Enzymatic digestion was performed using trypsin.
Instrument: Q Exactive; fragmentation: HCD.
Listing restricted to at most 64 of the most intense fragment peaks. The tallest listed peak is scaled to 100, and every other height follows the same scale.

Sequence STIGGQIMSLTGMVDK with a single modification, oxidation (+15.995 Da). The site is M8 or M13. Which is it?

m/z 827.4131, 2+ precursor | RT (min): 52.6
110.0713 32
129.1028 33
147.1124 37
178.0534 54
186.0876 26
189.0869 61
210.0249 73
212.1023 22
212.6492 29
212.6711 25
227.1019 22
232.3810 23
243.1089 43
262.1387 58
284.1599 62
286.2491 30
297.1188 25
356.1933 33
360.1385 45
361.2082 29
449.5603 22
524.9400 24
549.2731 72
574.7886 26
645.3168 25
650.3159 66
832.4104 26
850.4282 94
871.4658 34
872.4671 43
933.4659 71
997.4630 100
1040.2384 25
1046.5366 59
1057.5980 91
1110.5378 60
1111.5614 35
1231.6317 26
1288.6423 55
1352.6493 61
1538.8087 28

Evidence: y5 at 549.2731, y6 at 650.3159 and y8 at 850.4282. Fits M8. Does not fit M13. The site turns out to be M8: STIGGQIM(+15.99)SLTGMVDK.

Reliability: 0.99
Ions assigned: 147.1124 y1; 262.1387 y2; 361.2082 y3; 549.2731 y5; 650.3159 y6; 850.4282 y8; 997.4630 y9; 1110.5378 y10; 1352.6493 y13; 189.0869 b2; 129.1028 y1-18; 832.4104 y8-18; 933.4659 y9-64; 1231.6317 y12-64; 284.1599 b3-18; 186.0876 internal GQ; 243.1089 internal GGQ; 356.1933 internal IGGQ